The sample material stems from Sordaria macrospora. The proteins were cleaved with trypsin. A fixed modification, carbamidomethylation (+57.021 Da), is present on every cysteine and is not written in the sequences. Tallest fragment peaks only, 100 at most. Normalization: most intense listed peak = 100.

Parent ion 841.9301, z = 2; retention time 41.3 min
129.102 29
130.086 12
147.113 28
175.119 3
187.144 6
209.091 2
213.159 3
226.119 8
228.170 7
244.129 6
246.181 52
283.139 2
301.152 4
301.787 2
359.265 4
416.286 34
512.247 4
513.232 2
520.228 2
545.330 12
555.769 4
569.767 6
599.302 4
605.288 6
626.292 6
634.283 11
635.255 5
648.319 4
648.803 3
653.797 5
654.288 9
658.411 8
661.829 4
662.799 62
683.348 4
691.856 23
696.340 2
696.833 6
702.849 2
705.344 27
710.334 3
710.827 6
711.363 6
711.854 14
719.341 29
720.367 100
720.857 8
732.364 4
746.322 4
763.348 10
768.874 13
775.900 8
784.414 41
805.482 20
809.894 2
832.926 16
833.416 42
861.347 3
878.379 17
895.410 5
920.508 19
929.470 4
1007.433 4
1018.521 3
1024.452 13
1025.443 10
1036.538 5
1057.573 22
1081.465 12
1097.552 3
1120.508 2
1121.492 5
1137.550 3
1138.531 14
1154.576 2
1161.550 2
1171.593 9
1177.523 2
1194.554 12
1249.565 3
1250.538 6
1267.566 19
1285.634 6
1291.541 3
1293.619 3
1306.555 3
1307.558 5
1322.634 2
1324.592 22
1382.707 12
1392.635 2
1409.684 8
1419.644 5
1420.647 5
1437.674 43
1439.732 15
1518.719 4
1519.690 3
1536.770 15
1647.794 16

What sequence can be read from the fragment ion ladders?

Taking the precursor at m/z 841.9301 with its charge of 2+, we get a neutral mass of 1681.846 Da.

y series, read from the C-terminus, starting from water plus a proton (19.018):
y1 147.113: +128.095 = K
y2 246.181: +99.068 = V
y3 359.265: +113.084 = L/I
y4 416.286: +57.021 = G
y5 545.330: +129.044 = E
y6 658.411: +113.081 = L/I
y7 805.482: +147.071 = F
y8 920.508: +115.026 = D
y9 1057.573: +137.065 = H
y? 1382.707: +325.134 = a gap, not read here
y? 1439.732: +57.025 = G
Spacing between the final y ion and MH+: 243.12 = possibly D + K, or R + S (order not shown)

b series, reading in from the N-terminus, initial value a proton (1.007):
b2 244.129: +243.122 = possibly D + K, or R + S (order not shown)
b3 301.152: +57.023 = G
b5 512.247: +211.095 = possibly N + P (order not shown)
b6 626.292: +114.045 = N
b7 763.348: +137.056 = H
b8 878.379: +115.031 = D
b9 1025.443: +147.064 = F
b10 1138.531: +113.088 = L/I
b11 1267.566: +129.035 = E
b12 1324.592: +57.026 = G
b13 1437.674: +113.082 = L/I
From the last b ion to the whole peptide (MH+ - H2O): 227.17 = possibly K + V (order not shown)

Sequence with mass gaps: [243.122 Da]G[211.095 Da]NHDFLEGLVK. L stands for leucine or isoleucine, which have the same mass.

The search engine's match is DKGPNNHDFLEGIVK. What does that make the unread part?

243.122 Da is DK, whose residues add up to 243.122.
211.095 Da is PN, whose residues add up to 211.096.
Total: 1681.842 Da calculated, 1681.846 Da from the precursor.

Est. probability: 99%
Peak assignments: 129.102 (y1-H2O) | 130.086 (y1-NH3) | 147.113 (y1) | 213.159 (internal IV) | 226.119 (b2-H2O) | 228.170 (y2-H2O) | 244.129 (b2) | 246.181 (y2) | 283.139 (b3-H2O) | 301.152 (b3) | 359.265 (y3) | 416.286 (y4) | 512.247 (b5) | 545.330 (y5) | 569.767 (b10²⁺) | 626.292 (b6) | 634.283 (b11²⁺) | 653.797 (b12-H2O²⁺) | 654.288 (b12-NH3²⁺) | 658.411 (y6) | 662.799 (b12²⁺) | 683.348 (y12-NH3²⁺) | 691.856 (y12²⁺) | 710.334 (b13-H2O²⁺) | 710.827 (b13-NH3²⁺) | 711.363 (y13-H2O²⁺) | 711.854 (y13-NH3²⁺) | 719.341 (b13²⁺) | 720.367 (y13²⁺) | 746.322 (b7-NH3) | 763.348 (b7) | 768.874 (b14²⁺) | 775.900 (y14-NH3²⁺) | 784.414 (y14²⁺) | 805.482 (y7) | 832.926 (p-H2O²⁺) | 833.416 (p-NH3²⁺) | 861.347 (b8-NH3) | 878.379 (b8) | 920.508 (y8) | 1007.433 (b9-H2O) | 1025.443 (b9) | 1057.573 (y9) | 1120.508 (b10-H2O) | 1121.492 (b10-NH3) | 1138.531 (b10) | 1154.576 (y10-NH3) | 1249.565 (b11-H2O) | 1250.538 (b11-NH3) | 1267.566 (b11) | 1307.558 (b12-NH3) | 1324.592 (b12) | 1382.707 (y12) | 1409.684 (a13) | 1420.647 (b13-NH3) | 1437.674 (b13) | 1439.732 (y13)